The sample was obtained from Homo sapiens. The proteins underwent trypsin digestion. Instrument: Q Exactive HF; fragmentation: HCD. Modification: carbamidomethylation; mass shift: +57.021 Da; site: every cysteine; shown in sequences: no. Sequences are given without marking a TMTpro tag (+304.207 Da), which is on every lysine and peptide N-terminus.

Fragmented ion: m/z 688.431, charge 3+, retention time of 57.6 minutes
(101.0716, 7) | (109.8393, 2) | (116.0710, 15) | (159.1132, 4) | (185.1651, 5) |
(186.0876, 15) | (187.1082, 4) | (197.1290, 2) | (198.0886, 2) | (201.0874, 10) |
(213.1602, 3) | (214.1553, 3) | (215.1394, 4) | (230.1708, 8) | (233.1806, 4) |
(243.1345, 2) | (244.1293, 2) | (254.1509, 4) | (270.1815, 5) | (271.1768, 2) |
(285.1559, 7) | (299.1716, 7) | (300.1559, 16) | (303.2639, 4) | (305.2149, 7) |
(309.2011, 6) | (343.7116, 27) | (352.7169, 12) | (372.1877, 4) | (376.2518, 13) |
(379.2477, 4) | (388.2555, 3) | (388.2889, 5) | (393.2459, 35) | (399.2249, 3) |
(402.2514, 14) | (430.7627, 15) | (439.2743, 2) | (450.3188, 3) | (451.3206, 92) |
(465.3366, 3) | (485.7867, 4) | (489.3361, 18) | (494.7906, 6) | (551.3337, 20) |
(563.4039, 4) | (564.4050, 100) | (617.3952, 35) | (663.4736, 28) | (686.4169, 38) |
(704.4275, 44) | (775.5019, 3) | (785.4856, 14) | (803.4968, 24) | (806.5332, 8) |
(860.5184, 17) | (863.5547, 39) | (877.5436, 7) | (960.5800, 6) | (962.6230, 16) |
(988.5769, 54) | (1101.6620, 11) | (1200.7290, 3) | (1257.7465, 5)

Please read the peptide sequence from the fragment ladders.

The neutral mass is 2062.271 Da for the 3+ precursor at m/z 688.431.

y ions: C-terminus first, starting mass water plus a proton (19.018):
y1 451.3206: +432.3028 = K(+304.21)
y2 564.4050: +113.0844 = L/I
y3 663.4736: +99.0686 = V
y4 806.5332: +143.0596 = E(+14.02)
y5 863.5547: +57.0215 = G
y6 962.6230: +99.0683 = V
Between the last y ion and the whole peptide (MH+): 1100.66 = a stretch that the mass alone does not identify

b ions: N-terminus first, starting mass one proton (1.007):
b1 376.2518: +375.2445 = A with the terminal +304.21
b2 489.3361: +113.0843 = L/I
b3 617.3952: +128.0591 = Q
b4 704.4275: +87.0323 = S
b5 803.4968: +99.0693 = V
b6 860.5184: +57.0216 = G
b7 988.5769: +128.0585 = Q
b8 1101.6620: +113.0851 = L/I
b9 1200.7290: +99.0670 = V
b10 1257.7465: +57.0175 = G

The assignment is ALQSVGQIVGE[Methyl]VLK, and calculation gives its mass as 2062.265 Da. Telling L from I takes more than these masses.

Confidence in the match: 0.90
Marked peaks:
- Q immonium, 101.0716
- internal SV-28, 159.1132
- internal IV-28, 185.1651
- internal GQ, 186.0876
- internal SV, 187.1082
- internal GE[Methyl], 201.0874
- internal IV, 213.1602
- internal E[Methyl]V-28, 215.1394
- internal E[Methyl]V, 243.1345
- internal SVG, 244.1293
- internal IVG, 270.1815
- internal VGQ, 285.1559
- internal GQI, 299.1716
- internal VGE[Methyl], 300.1559
- intact tag, 305.2149
- internal QSVG, 372.1877
- b1, 376.2518
- internal VGE[Methyl]V, 399.2249
- y1, 451.3206
- b2, 489.3361
- y2, 564.4050
- b3, 617.3952
- y3, 663.4736
- b4-18, 686.4169
- b4, 704.4275
- a5, 775.5019
- b5-18, 785.4856
- b5, 803.4968
- y4, 806.5332
- b6, 860.5184
- y5, 863.5547
- a7, 960.5800
- y6, 962.6230
- b7, 988.5769
- b8, 1101.6620
- b9, 1200.7290
- b10, 1257.7465